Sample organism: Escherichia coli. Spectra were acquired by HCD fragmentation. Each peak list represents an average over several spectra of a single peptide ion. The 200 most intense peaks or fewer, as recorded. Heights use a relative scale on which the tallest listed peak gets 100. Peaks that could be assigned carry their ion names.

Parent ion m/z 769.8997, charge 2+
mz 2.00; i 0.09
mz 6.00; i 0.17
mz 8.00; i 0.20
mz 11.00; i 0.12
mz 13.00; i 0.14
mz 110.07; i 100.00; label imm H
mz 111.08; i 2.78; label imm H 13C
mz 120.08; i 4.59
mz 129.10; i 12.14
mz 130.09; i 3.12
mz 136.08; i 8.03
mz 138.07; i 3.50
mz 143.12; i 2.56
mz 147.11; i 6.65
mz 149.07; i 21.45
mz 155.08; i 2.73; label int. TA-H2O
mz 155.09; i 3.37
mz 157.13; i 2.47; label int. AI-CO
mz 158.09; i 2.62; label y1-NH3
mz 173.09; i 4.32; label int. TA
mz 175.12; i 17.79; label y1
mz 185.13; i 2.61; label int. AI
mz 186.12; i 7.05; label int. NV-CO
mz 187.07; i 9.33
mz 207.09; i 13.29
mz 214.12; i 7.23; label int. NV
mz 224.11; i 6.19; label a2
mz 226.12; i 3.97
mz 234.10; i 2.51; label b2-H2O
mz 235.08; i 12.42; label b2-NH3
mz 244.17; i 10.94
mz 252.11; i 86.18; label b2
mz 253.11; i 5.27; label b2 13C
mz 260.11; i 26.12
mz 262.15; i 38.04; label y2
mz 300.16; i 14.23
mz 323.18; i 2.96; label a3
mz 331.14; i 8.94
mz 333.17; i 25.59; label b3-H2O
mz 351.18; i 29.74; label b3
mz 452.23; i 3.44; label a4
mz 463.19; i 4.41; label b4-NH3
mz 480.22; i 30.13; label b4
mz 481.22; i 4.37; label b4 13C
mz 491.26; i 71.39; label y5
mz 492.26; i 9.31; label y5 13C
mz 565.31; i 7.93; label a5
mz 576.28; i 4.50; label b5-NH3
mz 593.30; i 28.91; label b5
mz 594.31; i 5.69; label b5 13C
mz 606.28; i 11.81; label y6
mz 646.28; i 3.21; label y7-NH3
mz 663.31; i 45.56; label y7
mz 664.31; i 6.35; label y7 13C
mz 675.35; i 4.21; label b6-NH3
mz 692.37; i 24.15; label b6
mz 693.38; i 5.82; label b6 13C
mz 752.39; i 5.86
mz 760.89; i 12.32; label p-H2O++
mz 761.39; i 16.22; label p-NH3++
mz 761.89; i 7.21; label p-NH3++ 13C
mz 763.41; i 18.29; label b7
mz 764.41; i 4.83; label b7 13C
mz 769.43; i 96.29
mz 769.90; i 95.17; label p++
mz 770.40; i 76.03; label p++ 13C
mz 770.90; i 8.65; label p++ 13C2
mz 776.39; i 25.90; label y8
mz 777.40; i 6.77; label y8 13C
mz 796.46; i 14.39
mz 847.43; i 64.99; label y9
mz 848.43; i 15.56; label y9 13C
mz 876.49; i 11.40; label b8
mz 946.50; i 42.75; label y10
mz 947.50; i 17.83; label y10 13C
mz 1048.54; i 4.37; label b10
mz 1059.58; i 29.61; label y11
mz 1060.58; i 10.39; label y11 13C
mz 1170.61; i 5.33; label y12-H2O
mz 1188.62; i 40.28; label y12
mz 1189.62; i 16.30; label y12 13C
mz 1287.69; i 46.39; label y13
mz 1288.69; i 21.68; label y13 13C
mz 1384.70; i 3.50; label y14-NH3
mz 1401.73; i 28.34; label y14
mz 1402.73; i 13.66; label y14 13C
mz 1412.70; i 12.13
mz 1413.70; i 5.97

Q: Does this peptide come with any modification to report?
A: Yes, it carries deamidation on N10.

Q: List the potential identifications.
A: HNVELVAIGN[Deamidated]GTASR (confidence 99%)

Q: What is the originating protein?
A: Protein YhgF (yhgF, P46837), residues 378 to 392.